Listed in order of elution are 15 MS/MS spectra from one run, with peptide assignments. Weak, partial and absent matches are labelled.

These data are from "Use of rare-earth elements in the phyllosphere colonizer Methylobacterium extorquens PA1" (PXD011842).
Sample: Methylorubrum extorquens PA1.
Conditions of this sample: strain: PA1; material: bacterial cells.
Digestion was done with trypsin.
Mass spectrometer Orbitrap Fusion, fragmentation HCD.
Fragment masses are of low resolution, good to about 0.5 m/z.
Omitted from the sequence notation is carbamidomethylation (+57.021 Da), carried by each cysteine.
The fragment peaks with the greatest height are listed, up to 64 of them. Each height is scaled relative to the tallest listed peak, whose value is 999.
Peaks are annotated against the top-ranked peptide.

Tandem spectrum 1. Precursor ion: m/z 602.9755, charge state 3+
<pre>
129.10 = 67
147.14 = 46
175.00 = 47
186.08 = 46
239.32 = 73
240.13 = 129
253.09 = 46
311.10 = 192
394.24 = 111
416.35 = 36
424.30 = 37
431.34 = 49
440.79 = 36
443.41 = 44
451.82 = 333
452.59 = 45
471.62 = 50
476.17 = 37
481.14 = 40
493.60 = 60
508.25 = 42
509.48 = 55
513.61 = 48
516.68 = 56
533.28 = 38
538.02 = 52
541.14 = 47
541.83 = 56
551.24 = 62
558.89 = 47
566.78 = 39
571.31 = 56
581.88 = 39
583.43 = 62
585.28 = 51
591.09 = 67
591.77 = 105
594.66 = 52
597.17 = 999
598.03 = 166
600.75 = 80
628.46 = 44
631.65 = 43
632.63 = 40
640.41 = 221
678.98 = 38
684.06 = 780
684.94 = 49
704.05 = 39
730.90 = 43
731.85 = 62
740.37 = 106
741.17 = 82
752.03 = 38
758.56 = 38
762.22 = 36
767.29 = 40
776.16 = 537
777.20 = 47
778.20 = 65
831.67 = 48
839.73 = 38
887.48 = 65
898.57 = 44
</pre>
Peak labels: 175.00 -> y1, 240.13 -> b2-NH3, 311.10 -> b3-NH3, 394.24 -> y7^2, 451.82 -> y8^2, 558.89 -> y10^2, 597.17 -> parent-H2O^3, 640.41 -> y11^2, 684.06 -> y12^2, 740.37 -> y13^2, 776.16 -> y14^2
Top hit: QQALSYVDDRKGEAAR (confidence 99%)

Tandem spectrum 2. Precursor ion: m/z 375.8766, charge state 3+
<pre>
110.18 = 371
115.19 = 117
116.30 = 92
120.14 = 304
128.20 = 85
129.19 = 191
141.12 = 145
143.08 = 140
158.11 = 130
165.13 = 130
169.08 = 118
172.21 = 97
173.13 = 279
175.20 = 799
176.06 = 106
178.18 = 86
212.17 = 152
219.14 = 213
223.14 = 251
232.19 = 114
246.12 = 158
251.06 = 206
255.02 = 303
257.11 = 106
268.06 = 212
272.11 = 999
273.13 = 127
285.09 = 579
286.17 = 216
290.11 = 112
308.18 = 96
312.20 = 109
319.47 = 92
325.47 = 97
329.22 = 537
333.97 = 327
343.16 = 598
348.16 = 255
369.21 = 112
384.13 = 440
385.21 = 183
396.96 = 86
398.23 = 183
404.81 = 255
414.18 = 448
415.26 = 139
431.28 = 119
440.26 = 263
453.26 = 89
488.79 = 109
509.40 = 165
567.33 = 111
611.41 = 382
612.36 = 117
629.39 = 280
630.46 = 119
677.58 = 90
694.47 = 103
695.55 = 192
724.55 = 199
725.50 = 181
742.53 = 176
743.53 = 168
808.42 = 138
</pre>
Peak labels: 110.18 -> imm. H, 120.14 -> imm. F, 172.21 -> y3^2, 175.20 -> y1, 219.14 -> a2, 272.11 -> y2, 343.16 -> y3, 384.13 -> b3, 414.18 -> y4, 415.26 -> y4 isotope, 440.26 -> y9^2, 611.41 -> b6, 612.36 -> b6 isotope, 629.39 -> y7, 630.46 -> y7 isotope
Top hit: VFHLGGTAAPR (confidence 99%)

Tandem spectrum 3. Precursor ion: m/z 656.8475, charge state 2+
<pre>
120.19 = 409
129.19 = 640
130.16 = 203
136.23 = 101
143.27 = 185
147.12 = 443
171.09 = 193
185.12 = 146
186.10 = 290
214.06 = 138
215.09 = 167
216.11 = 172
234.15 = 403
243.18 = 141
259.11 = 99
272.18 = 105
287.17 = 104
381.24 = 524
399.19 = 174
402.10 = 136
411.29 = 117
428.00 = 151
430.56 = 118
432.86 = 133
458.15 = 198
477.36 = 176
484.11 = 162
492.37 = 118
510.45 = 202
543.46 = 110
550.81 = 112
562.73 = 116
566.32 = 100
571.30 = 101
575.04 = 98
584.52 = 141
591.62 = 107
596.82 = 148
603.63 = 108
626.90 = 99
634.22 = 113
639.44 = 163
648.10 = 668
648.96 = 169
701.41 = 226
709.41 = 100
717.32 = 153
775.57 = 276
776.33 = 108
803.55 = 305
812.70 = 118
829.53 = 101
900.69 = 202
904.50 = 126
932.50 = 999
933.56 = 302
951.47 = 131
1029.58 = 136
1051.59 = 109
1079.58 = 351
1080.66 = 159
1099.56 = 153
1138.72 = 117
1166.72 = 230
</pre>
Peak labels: 129.19 -> y1-H2O, 147.12 -> y1, 234.15 -> y2, 287.17 -> b2-NH3, 381.24 -> y3, 648.10 -> parent-H2O^2, 803.55 -> b7, 904.50 -> a8, 932.50 -> b8, 933.56 -> b8 isotope, 1051.59 -> a9, 1079.58 -> b9, 1080.66 -> b9 isotope, 1166.72 -> b10
Top hit: FRELGSLEFSK (confidence 99%)

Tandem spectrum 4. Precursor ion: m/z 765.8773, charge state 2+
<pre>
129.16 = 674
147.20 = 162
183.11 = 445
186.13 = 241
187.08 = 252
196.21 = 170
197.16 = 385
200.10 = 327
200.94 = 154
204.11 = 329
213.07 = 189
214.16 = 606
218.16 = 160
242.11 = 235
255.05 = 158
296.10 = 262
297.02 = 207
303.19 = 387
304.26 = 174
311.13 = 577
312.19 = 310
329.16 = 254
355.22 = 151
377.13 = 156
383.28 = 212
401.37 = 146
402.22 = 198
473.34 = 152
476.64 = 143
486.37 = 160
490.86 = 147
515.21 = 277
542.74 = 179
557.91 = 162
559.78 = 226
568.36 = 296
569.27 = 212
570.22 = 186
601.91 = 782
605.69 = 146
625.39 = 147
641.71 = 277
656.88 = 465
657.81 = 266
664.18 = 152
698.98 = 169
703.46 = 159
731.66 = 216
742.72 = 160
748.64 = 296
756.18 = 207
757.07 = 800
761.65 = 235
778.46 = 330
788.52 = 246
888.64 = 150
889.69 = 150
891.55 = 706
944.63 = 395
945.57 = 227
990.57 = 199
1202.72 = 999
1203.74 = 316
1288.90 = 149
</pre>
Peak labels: 129.16 -> y1-H2O, 147.20 -> y1, 183.11 -> b2-H2O, 311.13 -> b3-H2O, 329.16 -> b3, 377.13 -> y3, 601.91 -> y10^2, 757.07 -> parent-H2O^2, 778.46 -> y6, 891.55 -> y7, 990.57 -> y8, 1202.72 -> y10, 1203.74 -> y10 isotope
Top hit: EAQPDVLCLQETK (confidence 99%)

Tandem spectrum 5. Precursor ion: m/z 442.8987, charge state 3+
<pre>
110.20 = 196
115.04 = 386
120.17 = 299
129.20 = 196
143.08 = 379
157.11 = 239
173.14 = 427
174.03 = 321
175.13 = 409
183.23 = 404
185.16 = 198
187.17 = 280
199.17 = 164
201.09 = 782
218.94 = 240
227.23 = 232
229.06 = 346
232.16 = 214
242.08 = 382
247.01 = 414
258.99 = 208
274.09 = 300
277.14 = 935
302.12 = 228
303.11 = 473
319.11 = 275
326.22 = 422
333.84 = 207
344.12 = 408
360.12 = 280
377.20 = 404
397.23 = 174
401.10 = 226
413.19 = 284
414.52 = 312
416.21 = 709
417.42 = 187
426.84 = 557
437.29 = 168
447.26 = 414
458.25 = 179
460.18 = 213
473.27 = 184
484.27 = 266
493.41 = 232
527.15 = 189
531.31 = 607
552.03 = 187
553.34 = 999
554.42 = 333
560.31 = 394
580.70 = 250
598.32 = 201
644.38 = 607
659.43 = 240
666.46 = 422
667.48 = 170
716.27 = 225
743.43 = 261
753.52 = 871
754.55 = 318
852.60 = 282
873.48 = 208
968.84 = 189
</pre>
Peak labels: 110.20 -> imm. H, 157.11 -> y1-H2O, 175.13 -> y1, 218.94 -> a2, 232.16 -> y2, 247.01 -> b2, 303.11 -> y3, 333.84 -> y6^2, 360.12 -> b3, 377.20 -> y7^2, 416.21 -> y4, 426.84 -> y8^2, 437.29 -> parent-H2O^3, 484.27 -> y9^2, 553.34 -> y5, 554.42 -> y5 isotope, 598.32 -> y11^2, 666.46 -> y6, 667.48 -> y6 isotope, 753.52 -> y7, 754.55 -> y7 isotope, 852.60 -> y8
Top hit: MDLDVSLHIAGR (confidence 99%)

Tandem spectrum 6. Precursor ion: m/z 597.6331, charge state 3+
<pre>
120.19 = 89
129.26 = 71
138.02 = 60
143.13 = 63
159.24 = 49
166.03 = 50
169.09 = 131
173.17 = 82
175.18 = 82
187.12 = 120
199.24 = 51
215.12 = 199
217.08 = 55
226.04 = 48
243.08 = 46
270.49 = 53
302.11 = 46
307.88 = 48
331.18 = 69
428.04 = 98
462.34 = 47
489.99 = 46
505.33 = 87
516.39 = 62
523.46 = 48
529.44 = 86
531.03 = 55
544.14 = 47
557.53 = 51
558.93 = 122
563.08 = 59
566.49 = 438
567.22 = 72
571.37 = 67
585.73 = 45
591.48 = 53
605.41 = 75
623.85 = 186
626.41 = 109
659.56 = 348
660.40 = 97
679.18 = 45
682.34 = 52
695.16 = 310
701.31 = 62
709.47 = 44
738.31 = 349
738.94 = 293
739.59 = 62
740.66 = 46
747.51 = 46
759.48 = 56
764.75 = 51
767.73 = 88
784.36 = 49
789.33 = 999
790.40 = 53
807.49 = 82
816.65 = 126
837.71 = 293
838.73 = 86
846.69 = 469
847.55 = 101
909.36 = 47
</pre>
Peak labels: 120.19 -> imm. F, 159.24 -> imm. W, 175.18 -> y1, 187.12 -> a2, 215.12 -> b2, 331.18 -> y2, 531.03 -> y8^2, 566.49 -> y9^2, 623.85 -> y10^2, 659.56 -> y11^2, 695.16 -> y12^2, 738.31 -> y13^2, 789.33 -> y14^2, 846.69 -> y15^2
Top hit: VDTSAADAFLWGPERR (confidence 99%)

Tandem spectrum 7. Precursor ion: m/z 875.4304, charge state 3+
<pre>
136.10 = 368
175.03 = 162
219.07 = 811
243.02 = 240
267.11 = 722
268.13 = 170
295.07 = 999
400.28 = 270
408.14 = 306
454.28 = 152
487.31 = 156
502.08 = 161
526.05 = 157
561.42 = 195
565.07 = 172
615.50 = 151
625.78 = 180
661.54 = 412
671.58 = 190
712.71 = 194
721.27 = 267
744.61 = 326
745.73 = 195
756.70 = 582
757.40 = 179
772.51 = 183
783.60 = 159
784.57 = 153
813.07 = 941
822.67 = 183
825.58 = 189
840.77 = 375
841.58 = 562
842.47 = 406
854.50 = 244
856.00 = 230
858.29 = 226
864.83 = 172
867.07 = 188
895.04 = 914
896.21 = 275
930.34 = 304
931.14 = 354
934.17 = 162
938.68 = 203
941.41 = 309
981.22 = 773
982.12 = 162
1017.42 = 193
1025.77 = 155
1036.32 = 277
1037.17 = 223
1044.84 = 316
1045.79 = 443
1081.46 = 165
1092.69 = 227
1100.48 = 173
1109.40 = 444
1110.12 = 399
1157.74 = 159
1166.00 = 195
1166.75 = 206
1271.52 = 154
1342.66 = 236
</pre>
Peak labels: 136.10 -> imm. Y, 175.03 -> y1, 267.11 -> a2, 295.07 -> b2, 400.28 -> y3, 408.14 -> b3, 487.31 -> y4, 615.50 -> y5, 671.58 -> y12^2, 721.27 -> y13^2, 744.61 -> y6, 745.73 -> y6 isotope, 756.70 -> y14^2, 813.07 -> y15^2, 841.58 -> y7, 930.34 -> y17^2, 941.41 -> b17^2, 1044.84 -> y19^2, 1109.40 -> y20^2, 1166.00 -> y21^2
Top hit: YMLEQTAYIAVADQADPEKSPQR (confidence 50%) / YMLEQTAYLAVADQADPEKSPQR (confidence 50%)

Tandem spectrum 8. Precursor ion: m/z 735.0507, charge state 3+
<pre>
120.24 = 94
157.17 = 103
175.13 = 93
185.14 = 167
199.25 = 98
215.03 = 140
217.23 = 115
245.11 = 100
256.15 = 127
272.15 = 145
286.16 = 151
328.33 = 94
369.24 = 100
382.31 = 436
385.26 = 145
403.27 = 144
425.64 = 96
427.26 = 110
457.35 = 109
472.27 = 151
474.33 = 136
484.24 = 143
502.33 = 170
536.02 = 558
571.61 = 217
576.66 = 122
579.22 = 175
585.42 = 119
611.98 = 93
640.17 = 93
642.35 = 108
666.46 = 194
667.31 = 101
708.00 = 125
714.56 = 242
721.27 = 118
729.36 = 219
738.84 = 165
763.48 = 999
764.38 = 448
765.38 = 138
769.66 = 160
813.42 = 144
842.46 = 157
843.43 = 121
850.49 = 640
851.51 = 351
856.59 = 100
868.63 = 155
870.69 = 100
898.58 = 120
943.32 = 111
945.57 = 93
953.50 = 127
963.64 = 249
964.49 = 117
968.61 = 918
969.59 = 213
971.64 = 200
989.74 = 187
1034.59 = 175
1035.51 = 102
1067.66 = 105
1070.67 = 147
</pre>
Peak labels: 120.24 -> imm. F, 157.17 -> y1-H2O, 175.13 -> y1, 272.15 -> y2-H2O, 382.31 -> y7^2, 536.02 -> b11^2, 579.22 -> y5, 585.42 -> b12^2, 611.98 -> b13-H2O^2, 666.46 -> y6, 667.31 -> y6 isotope, 721.27 -> b15^2, 763.48 -> y7, 764.38 -> y7 isotope, 769.66 -> b16^2, 842.46 -> b9, 850.49 -> y8, 851.51 -> y8 isotope, 945.57 -> y9-H2O, 963.64 -> y9, 964.49 -> y9 isotope, 1034.59 -> y10, 1035.51 -> y10 isotope, 1070.67 -> b11
Top hit: VDSKGQGGLLDVALSPSFAADR (confidence 99%)

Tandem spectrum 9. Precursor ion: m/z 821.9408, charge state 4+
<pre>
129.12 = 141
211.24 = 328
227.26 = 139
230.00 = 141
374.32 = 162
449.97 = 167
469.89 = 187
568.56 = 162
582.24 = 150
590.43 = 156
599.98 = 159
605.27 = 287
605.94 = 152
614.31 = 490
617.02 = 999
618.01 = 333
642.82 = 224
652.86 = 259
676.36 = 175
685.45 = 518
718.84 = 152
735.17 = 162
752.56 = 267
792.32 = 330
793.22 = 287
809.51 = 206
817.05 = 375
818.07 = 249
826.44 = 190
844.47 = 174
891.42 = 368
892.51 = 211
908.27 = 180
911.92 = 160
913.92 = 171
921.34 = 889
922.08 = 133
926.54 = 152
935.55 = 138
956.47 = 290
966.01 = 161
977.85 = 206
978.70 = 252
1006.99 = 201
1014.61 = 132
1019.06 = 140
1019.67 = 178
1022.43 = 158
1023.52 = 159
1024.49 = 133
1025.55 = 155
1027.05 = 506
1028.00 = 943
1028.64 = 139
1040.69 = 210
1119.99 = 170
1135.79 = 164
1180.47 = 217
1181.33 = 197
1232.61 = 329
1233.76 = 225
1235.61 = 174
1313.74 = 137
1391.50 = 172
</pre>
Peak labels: 129.12 -> y1-H2O, 230.00 -> b2, 614.31 -> b6, 617.02 -> y11^2, 685.45 -> b7, 792.32 -> y7, 891.42 -> y8, 892.51 -> y8 isotope, 921.34 -> b18^2, 926.54 -> b10, 977.85 -> b19^2, 1022.43 -> y9, 1023.52 -> b11, 1025.55 -> y18^2, 1027.05 -> b20^2, 1180.47 -> y21^2, 1232.61 -> y11, 1233.76 -> y11 isotope, 1235.61 -> b13, 1313.74 -> y12-H2O
Top hit: TKAALEAAGLPVLHTETHIVPLMVGDAELCK (confidence 90%)

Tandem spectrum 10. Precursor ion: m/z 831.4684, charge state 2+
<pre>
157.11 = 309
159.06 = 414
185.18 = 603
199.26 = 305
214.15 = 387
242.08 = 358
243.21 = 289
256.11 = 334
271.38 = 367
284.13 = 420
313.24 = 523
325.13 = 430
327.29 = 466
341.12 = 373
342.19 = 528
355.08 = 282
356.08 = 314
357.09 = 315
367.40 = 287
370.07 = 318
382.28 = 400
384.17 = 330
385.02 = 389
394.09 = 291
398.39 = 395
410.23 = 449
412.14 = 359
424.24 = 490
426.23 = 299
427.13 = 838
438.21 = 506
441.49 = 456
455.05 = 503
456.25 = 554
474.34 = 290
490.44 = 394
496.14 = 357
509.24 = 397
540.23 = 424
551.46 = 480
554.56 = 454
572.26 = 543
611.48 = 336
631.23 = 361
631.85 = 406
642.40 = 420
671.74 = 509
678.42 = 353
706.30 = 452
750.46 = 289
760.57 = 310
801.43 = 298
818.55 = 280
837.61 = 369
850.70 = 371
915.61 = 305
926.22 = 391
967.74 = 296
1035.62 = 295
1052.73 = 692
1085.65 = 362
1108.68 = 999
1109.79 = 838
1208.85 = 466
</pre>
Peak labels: 157.11 -> a2, 185.18 -> b2, 313.24 -> b3, 384.17 -> b4, 474.34 -> y4, 611.48 -> b7, 750.46 -> y6, 1108.68 -> y10, 1109.79 -> y10 isotope
Top hit: ALQAAVGPGFYIVVEK (confidence 99%)

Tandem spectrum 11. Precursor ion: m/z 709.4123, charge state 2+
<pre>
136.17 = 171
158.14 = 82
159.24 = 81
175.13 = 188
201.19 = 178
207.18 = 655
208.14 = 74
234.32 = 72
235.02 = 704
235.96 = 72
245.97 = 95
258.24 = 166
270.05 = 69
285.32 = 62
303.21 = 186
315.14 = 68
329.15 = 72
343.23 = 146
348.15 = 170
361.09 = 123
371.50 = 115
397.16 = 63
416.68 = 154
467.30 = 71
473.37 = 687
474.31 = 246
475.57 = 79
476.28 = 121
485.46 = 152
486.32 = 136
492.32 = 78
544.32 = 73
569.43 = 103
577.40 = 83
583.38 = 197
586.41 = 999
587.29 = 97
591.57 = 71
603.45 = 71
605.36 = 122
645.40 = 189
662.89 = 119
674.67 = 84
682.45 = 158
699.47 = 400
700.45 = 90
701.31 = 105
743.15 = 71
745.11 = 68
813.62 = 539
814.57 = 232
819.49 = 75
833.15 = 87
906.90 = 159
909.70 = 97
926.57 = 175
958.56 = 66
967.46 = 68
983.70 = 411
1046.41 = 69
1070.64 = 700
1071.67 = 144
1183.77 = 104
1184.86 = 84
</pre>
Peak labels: 136.17 -> imm. Y, 158.14 -> y1-NH3, 175.13 -> y1, 207.18 -> a2, 235.02 -> b2, 285.32 -> y2-H2O, 303.21 -> y2, 348.15 -> b3, 473.37 -> y4, 492.32 -> b5, 569.43 -> y5-NH3, 577.40 -> a6, 583.38 -> y11-H2O^2, 586.41 -> y5, 605.36 -> b6, 682.45 -> y6-NH3, 699.47 -> y6, 813.62 -> y7, 814.57 -> y7 isotope, 926.57 -> y8, 983.70 -> y9, 1070.64 -> y10, 1071.67 -> y10 isotope, 1183.77 -> y11, 1184.86 -> y11 isotope
Top hit: AYLSGLNIIGLQR (confidence 99%)

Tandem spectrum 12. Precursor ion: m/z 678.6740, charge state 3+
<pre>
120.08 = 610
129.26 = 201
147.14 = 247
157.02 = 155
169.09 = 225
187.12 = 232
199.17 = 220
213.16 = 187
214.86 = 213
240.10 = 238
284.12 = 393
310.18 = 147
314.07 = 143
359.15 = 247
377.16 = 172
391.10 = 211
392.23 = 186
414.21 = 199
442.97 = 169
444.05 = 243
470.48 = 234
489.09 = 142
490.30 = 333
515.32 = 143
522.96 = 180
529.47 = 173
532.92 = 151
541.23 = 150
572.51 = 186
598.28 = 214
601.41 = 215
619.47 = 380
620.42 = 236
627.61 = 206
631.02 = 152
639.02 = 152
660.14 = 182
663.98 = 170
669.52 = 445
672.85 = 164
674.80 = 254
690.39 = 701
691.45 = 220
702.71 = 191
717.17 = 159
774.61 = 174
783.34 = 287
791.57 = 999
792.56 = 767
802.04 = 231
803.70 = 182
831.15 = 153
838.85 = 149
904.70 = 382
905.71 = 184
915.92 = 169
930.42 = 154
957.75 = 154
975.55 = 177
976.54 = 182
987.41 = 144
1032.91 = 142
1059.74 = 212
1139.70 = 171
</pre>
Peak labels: 120.08 -> imm. F, 147.14 -> y1, 169.09 -> b2-H2O, 187.12 -> b2, 284.12 -> b3-H2O, 310.18 -> y5^2, 377.16 -> y3, 490.30 -> y4, 541.23 -> b6, 598.28 -> b7, 619.47 -> y5, 663.98 -> b15-H2O^2, 669.52 -> b8, 690.39 -> y6, 691.45 -> y6 isotope, 783.34 -> b10, 791.57 -> y7, 904.70 -> y8, 905.71 -> y8 isotope, 930.42 -> b11, 975.55 -> y9
Top hit: VSDPAAGAGGFEALTAELTEK (confidence 99%)

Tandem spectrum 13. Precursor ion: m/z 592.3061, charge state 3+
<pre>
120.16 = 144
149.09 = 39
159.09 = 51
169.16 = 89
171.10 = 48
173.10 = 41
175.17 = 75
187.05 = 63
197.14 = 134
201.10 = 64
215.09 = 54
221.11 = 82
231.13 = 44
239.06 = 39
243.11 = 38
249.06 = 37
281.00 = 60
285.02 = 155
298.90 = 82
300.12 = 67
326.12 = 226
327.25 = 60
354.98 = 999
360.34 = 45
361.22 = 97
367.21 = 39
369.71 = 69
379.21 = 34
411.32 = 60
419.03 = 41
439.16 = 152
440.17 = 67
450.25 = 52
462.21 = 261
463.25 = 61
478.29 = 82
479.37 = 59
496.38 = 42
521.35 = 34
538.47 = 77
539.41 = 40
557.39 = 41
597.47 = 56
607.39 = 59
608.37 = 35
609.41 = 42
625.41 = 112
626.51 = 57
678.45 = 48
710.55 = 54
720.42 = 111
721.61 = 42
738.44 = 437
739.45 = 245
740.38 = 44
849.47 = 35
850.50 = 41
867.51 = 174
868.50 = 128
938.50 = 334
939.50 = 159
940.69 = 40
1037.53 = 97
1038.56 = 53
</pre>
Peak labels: 120.16 -> imm. F, 169.16 -> b2-H2O, 175.17 -> y1, 187.05 -> b2, 361.22 -> y2, 379.21 -> b4-H2O, 462.21 -> y3, 463.25 -> y3 isotope, 478.29 -> b5-H2O, 496.38 -> b5, 607.39 -> b6-H2O, 625.41 -> b6, 626.51 -> b6 isotope, 720.42 -> y5-H2O or b7-H2O, 738.44 -> y5 or b7, 849.47 -> y6-H2O, 867.51 -> y6, 938.50 -> y7, 939.50 -> y7 isotope, 1037.53 -> y8 or b10
Top hit: EGLPVEIVAEFETWR (confidence 99%)

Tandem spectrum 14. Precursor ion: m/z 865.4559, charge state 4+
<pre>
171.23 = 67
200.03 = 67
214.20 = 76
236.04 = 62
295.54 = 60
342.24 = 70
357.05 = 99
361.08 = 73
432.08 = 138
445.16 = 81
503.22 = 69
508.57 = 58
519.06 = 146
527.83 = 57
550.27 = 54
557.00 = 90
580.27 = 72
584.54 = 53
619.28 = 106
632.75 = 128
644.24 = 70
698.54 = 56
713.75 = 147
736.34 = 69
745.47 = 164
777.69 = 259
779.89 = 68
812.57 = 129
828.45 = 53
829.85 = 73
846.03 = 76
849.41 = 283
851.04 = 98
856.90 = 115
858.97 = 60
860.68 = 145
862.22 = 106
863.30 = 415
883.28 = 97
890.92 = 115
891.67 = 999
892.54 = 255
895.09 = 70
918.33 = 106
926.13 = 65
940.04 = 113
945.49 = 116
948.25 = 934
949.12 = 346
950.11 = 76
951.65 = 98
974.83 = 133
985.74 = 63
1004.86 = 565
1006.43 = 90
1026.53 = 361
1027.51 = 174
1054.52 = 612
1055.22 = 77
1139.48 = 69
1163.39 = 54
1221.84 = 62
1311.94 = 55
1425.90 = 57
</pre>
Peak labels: 432.08 -> b8^2 or y7^2, 619.28 -> y5, 713.75 -> b14^2, 777.69 -> b16^2, 863.30 -> y7 or b8, 891.67 -> b18^2, 948.25 -> b19^2, 1004.86 -> b20^2, 1026.53 -> y8, 1027.51 -> y8 isotope, 1054.52 -> b21^2, 1139.48 -> y9
Top hit: DNPEHQAALAAHGIGAIDLLVVNLYPFEETLK (confidence 90%)

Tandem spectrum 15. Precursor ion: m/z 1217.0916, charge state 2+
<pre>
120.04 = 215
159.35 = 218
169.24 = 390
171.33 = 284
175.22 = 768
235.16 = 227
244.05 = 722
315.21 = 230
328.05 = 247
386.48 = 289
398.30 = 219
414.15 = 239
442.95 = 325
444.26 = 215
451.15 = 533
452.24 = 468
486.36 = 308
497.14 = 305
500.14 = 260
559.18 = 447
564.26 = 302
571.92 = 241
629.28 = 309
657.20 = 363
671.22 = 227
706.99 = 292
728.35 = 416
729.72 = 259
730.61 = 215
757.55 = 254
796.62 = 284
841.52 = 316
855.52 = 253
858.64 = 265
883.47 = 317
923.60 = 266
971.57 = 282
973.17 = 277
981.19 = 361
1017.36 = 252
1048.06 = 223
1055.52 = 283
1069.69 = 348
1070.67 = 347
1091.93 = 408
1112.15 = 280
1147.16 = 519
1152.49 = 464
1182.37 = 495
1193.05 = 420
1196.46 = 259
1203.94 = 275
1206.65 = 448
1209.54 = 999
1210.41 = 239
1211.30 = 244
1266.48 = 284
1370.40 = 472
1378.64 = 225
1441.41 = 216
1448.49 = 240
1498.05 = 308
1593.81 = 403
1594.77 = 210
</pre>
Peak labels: 120.04 -> imm. F, 175.22 -> y1, 315.21 -> a4, 386.48 -> a5, 414.15 -> b5, 451.15 -> y3, 564.26 -> y4, 657.20 -> b7, 728.35 -> b8, 841.52 -> b9, 1069.69 -> y8
Top hit: VDAGADQAITQFFFDNEIYLR (confidence 90%)